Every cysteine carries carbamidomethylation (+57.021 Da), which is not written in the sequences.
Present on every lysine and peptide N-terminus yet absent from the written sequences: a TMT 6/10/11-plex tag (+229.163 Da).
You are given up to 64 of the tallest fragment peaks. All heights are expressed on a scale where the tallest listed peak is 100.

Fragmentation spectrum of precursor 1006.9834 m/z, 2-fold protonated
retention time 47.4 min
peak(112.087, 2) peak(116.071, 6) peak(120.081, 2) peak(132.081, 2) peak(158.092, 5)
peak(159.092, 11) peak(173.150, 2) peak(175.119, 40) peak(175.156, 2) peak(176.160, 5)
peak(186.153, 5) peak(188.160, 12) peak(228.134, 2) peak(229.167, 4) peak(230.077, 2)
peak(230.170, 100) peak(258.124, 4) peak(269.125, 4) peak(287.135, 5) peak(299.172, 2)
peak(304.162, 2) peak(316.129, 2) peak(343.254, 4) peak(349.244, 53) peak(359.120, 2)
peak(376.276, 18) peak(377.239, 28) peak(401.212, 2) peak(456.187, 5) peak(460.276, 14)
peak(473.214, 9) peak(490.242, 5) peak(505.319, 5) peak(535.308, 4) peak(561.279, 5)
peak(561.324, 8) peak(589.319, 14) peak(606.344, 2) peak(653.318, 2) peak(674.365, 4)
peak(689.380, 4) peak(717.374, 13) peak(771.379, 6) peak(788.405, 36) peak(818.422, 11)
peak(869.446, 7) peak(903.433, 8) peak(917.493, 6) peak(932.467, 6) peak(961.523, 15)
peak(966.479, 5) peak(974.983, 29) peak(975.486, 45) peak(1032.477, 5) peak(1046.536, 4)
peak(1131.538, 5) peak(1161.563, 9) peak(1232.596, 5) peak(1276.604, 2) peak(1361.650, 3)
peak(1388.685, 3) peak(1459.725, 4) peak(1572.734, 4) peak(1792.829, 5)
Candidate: FM(ox)EQTVEDNLAWER
Probability correct: 0.99
Not ruled out: n/a
Molecular formula: C85[13C]4H134N21[15N]O29S
Calculated mass: 2011.9512 Da
Error: +0.5 ppm
Matched intensity: 77%
Bond coverage: 12 of 13
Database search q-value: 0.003
Observed mass: 2011.952 Da
Peptide ends: one end was not made by the enzyme
Order not shown by the fragments: M2-E3
Assignments: immonium R-NH3 at 112.087, immonium F at 120.081, y1-NH3 at 158.092, immonium W at 159.092, y1 at 175.119, cleaved tag at 230.170, y2-NH3 at 287.135, int. NLA at 299.172, y2 at 304.162, a1 at 349.244, int. EDN at 359.120, b1 at 377.239, b2-CH4SO at 460.276, y3-NH3 at 473.214, y3 at 490.242, y4 at 561.279, b3-CH4SO at 589.319, b3 at 653.318, y5 at 674.365, b4-CH4SO at 717.374, y6-NH3 at 771.379, y6 at 788.405, b5-CH4SO at 818.422, y7 at 903.433, b6-CH4SO at 917.493, p-CH4SO(2+) at 974.983, p-CH4SO(2+)+i at 975.486, y8 at 1032.477, b7-CH4SO at 1046.536, y9 at 1131.538, b8-CH4SO at 1161.563, y10 at 1232.596, b10-CH4SO at 1388.685, b11-CH4SO at 1459.725, y13-CH4SO at 1572.734

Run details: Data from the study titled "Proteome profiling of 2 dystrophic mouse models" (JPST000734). Species: Mus musculus. The protease here was trypsin. Mass spectrometer: Q Exactive. Fragmentation method: HCD.